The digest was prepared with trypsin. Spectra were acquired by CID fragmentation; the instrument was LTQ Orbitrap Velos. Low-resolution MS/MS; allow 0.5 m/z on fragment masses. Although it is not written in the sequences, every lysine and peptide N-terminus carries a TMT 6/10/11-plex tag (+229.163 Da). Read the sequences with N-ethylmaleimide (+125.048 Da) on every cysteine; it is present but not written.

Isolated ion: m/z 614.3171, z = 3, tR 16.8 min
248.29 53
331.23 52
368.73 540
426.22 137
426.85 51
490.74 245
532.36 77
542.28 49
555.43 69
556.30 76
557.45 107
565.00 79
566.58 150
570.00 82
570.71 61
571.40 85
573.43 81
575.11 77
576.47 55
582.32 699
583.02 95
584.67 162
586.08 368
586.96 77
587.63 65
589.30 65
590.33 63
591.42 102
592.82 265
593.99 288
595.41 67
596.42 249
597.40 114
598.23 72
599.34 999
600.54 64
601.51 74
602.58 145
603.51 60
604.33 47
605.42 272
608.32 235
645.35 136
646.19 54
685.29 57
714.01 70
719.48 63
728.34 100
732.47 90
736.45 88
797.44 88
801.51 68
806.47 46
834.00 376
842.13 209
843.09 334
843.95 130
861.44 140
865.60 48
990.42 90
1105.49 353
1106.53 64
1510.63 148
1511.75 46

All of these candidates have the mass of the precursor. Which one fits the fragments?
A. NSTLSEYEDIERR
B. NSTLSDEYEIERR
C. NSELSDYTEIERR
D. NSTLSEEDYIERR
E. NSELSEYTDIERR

D
The number of matched b and y ions is 10 for A, 9 for B, 5 for C, 15 for D and 5 for E.

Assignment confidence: secure
Assignments: 368.73 y5++, 834.00 b12++, 1105.49 b8, 490.74 y7++, 608.32 prec-H2O+++, 1510.63 b11, 861.44 b6, 426.22 y6++, 645.35 b4, 732.47 b5, 990.42 b7, 736.45 y5, 573.43 y4, 532.36 b3, 556.30 y4-NH3, 1106.53 b8 iso1, 719.48 y5-NH3, 646.19 b4 iso1, 331.23 y2, 1511.75 b11 iso1